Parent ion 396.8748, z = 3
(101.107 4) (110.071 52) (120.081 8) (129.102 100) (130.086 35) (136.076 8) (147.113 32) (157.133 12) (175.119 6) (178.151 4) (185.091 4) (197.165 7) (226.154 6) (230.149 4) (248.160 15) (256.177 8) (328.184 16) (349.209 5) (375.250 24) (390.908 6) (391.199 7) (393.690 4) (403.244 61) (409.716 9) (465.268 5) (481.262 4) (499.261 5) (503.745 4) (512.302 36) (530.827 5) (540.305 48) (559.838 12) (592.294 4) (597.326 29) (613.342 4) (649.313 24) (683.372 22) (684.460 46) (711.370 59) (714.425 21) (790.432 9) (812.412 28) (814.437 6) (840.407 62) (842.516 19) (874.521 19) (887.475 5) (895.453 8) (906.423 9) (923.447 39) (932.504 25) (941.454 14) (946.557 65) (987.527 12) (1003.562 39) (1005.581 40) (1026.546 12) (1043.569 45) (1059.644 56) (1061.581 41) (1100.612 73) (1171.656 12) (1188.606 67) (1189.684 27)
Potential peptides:
  RVFHGNETTK (almost certain, 99%)
PTMs: none
Elemental formula: C51H81N17O16
Monoisotopic mass: 1187.6047 Da
Precursor mass error: -1.8 ppm
Explained intensity: 50%
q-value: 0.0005
Interpreted peaks:
* 129.102 = y1-18
* 1188.606 = p
* 840.407 = b7
* 403.244 = b3
* 711.370 = b6
* 110.071 = H immonium
* 540.305 = b4
* 923.447 = b8-18
* 130.086 = y1-17
* 147.113 = y1
* 597.326 = b5
* 812.412 = a7
* 649.313 = y6
* 375.250 = a3
* 683.372 = a6
* 248.160 = y2
* 941.454 = b8
* 120.081 = b2-17^2
* 256.177 = b2
* 391.199 = p-17^3
* 349.209 = y3
* 393.690 = y7^2
* 592.294 = y5
* 230.149 = y2-18
* 101.107 = K immonium

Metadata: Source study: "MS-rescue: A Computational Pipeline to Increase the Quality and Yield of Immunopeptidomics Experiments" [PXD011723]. The biological source of the sample is Homo sapiens. The peptides were measured without protease digestion. The instrument was Orbitrap Fusion Lumos.